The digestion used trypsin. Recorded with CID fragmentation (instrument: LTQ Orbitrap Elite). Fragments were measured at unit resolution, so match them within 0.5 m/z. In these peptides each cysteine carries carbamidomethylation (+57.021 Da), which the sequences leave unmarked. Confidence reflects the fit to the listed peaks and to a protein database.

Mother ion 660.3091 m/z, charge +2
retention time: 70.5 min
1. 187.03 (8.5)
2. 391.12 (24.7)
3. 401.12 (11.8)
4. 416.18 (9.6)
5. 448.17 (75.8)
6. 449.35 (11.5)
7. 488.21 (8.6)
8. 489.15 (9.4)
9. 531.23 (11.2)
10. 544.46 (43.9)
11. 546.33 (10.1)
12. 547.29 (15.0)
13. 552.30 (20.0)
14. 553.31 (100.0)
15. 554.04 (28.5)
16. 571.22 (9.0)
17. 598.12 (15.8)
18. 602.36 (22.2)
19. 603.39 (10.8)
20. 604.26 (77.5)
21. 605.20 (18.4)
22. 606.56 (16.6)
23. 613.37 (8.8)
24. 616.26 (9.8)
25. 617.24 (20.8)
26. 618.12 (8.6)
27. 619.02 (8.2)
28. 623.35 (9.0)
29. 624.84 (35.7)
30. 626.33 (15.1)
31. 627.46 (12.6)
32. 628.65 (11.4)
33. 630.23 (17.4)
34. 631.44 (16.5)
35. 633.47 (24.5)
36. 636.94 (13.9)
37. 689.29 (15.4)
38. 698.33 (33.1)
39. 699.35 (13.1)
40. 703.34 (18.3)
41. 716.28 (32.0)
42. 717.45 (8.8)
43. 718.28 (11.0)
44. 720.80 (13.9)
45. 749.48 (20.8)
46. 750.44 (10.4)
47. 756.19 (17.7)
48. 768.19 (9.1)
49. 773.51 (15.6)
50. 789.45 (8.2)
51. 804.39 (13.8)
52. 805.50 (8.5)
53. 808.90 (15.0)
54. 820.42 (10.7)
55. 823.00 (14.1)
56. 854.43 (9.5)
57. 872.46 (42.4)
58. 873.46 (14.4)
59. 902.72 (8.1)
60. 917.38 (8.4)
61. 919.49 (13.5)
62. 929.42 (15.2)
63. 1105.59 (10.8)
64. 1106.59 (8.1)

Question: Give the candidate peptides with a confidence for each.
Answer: DVWDTVGVGDEK - confident, 99%

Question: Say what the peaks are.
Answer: y3 at 391.12 | y4 at 448.17 | y5 at 547.29 | y6 at 604.26 | y7 at 703.34 | y8 at 804.39 | y9 at 919.49 | y10 at 1105.59 | y10²⁺ at 553.31 | b3 at 401.12 | b5 at 617.24 | b6 at 716.28 | b8 at 872.46 | b9 at 929.42 | y10-H2O²⁺ at 544.46 | b6-H2O at 698.33 | b8-H2O at 854.43 | a2 at 187.03 | a4 at 488.21 | y4 13C at 449.35 | y6 13C at 605.20 | b5 13C at 618.12 | b6-H2O 13C at 699.35 | b6 13C at 717.45 | y8 13C at 805.50 | b8 13C at 873.46 | y10 13C at 1106.59

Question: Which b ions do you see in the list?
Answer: b3, b5, b6, b8 and b9.